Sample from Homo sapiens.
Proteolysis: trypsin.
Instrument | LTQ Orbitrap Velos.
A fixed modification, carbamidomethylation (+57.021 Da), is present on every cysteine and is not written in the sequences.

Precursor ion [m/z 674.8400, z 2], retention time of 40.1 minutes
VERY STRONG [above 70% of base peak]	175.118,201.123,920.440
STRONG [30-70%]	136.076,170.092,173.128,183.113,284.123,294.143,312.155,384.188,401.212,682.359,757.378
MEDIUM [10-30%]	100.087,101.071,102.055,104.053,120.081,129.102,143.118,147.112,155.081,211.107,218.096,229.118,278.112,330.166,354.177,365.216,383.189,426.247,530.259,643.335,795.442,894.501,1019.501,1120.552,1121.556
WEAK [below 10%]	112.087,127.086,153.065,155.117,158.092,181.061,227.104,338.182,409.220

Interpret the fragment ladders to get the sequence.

Precursor at m/z 674.8400 and 2+, hence neutral mass 1347.665 Da.

y series, C-terminal end first, starting from the mass of water plus a proton (19.018):
y1 175.118: +156.100 = R
y3 401.212: +226.094 = tentatively E + P, order unknown
y4 530.259: +129.047 = E
y5 643.335: +113.076 = L/I
y6 757.378: +114.043 = N
y7 920.440: +163.062 = Y
y8 1019.501: +99.061 = V
y9 1120.552: +101.051 = T
Last y -> MH+ (whole peptide): 228.12 = tentatively D + L/I, or E + V, order unknown

b ions: N-terminus first, starting mass one proton (1.007):
b2 229.118: +228.111 = tentatively D + L/I, or E + V, or M + P, order unknown
b3 330.166: +101.048 = T

Together the steps give (228.111 Da)TVYNLE(226.094 Da)R, with each open stretch written as its mass. I and L are not distinguished.

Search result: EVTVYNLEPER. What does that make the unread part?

- EV: calculated 228.111, observed 228.111
- PE: calculated 226.095, observed 226.094
Peptide mass: 1347.667 Da (calculated).

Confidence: 99%
Fragment assignments: 175.12 = y1; 401.21 = y3; 530.26 = y4; 643.34 = y5; 757.38 = y6; 920.44 = y7; 1019.50 = y8; 1120.55 = y9; 229.12 = b2; 330.17 = b3; 158.09 = y1-NH3; 384.19 = y3-NH3; 211.11 = b2-H2O; 312.16 = b3-H2O; 102.06 = a1; 201.12 = a2; 278.11 = int. YN; 112.09 = immonium R-NH3; 136.08 = immonium Y